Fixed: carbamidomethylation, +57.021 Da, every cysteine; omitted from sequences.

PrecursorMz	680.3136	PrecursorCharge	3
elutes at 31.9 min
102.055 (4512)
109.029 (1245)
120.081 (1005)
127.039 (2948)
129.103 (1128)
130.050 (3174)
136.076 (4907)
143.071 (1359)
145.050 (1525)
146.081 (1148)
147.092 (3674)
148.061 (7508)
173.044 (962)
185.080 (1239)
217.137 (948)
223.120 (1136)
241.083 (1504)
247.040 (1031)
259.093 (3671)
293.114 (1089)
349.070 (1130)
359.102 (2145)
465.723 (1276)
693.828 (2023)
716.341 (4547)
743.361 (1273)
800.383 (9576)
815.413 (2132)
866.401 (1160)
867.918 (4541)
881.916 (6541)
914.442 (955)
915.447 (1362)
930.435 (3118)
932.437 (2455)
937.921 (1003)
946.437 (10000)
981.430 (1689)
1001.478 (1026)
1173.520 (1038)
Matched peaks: 102.06 is immonium E | 130.05 is y1-H2O | 136.08 is immonium Y | 148.06 is y1 | 217.14 is a2 | 259.09 is y2-H2O | 293.11 is int(YE) | 465.72 is b8^2 | 693.83 is b12^2 | 716.34 is b6 | 743.36 is b13^2 | 800.38 is b14^2 | 815.41 is b7 | 866.40 is y7 | 881.92 is b15^2 | 930.44 is b8 | 937.92 is b16-NH3^2 | 946.44 is b16^2 | 981.43 is y8 | 1173.52 is b10
Candidates, best first:
#1 MIREADVDQDGRVNYEE (confident)
Modifications: none
Chemical formula: C83H131N25O33S
Mass error: +6.3 ppm
Explained intensity: 68%
Bond coverage: 10 of 16
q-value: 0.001
Taxon: Homo sapiens
Measured neutral mass: 2037.919 Da

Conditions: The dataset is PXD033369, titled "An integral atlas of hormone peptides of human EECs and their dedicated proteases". The specimen is from Homo sapiens. Human ileum-derived organoids with doxycycline-inducible NEUROG3 were differentiated into enteroendocrine cells to study prohormone processing. CRISPR-Cas9 knockouts of hormone-processing proteases (PCSK1, PCSK2, PCSK1/PCSK2, CPE, CPB1 and others) were compared with parental and wild-type sibling clones by peptidomics of intracellular lysates and stimulated secretomes, in technical triplicates. Sample conditions: genotype: CPE knockout. The peptides were analyzed without enzymatic digestion. Spectrometer: Orbitrap Exploris 480.